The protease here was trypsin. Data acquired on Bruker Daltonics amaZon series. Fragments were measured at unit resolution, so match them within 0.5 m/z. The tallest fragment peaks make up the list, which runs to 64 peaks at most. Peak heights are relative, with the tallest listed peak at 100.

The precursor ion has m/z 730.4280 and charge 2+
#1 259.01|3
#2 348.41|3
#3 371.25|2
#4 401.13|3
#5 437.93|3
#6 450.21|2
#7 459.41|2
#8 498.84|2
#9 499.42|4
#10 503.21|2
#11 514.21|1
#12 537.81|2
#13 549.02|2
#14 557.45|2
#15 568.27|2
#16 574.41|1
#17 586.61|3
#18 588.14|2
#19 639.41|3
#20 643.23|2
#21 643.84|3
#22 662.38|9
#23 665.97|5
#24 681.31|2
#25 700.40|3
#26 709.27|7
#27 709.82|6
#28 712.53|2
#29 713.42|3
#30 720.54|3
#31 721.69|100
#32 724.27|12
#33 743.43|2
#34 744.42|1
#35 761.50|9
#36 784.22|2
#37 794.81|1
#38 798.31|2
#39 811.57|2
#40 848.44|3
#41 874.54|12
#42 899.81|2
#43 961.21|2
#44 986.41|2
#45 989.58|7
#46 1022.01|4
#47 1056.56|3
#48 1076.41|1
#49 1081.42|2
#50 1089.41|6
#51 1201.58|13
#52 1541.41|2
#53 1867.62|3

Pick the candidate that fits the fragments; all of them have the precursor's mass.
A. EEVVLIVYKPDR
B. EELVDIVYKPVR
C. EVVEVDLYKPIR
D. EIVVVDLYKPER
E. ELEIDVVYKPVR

B.

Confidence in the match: almost certain
Fragment ions:
b2	259.01
y3	371.25
y7(2+)	437.93
y4	499.42
b5-H2O	568.27
y5	662.38
y11(2+)	665.97
b6-H2O	681.31
prec-H2O(2+)	721.69
y6	761.50
b7	798.31
y7	874.54
y8	989.58
b9	1089.41
y10	1201.58